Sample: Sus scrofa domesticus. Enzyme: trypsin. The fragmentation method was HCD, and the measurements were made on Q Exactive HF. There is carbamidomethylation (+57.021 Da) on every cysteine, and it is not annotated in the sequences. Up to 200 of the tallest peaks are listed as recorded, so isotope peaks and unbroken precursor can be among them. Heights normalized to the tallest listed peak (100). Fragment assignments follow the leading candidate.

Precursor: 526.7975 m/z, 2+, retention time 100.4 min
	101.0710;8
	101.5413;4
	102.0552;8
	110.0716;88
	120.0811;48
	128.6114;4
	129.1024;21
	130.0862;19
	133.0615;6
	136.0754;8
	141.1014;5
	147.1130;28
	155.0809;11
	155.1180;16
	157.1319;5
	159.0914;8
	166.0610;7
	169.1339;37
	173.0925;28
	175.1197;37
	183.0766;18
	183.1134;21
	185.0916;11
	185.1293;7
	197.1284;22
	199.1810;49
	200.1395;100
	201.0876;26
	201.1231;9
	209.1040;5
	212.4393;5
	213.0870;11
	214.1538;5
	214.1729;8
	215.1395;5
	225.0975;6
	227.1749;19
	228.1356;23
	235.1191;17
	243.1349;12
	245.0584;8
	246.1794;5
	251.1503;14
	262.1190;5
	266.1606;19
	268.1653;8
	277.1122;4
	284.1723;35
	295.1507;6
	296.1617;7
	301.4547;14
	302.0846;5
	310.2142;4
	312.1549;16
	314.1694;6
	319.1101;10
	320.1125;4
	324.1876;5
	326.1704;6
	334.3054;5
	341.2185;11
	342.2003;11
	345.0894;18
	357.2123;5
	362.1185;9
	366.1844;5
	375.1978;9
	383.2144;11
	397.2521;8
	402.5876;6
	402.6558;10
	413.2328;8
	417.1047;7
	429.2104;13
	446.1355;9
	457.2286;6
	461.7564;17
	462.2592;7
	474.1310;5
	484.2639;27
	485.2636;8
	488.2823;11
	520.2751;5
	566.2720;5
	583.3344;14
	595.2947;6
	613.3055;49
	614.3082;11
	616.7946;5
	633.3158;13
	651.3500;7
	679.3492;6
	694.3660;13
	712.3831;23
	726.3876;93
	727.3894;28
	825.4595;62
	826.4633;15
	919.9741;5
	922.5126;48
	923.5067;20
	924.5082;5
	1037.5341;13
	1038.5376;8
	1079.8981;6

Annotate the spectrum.
y_1 (147.1130), y_2 (284.1723), y_3 (397.2521), y_4 (583.3344), y_5 (712.3831), y_6 (825.4595), y_6++ (413.2328), b_2 (228.1356), b_3 (341.2185), y_1-H2O (129.1024), y_1-NH3 (130.0862), y_2-H2O (266.1606), y_5-H2O (694.3660), b_3-NH3 (324.1876), a_2 (200.1395), int LEW (429.2104), int EWLH (566.2720), imm. E (102.0552), imm. H (110.0716), imm. W (159.0914), y_6 M+1 (826.4633)

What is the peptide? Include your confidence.
NLLEWLHK
ID confidence: 99%
Alternative assignments: nothing close

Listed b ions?
b2 and b3.

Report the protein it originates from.
Carboxymethylenebutenolidase homolog (A0A8D1QRX3), residues 237 to 244 (shared; other genes: 6).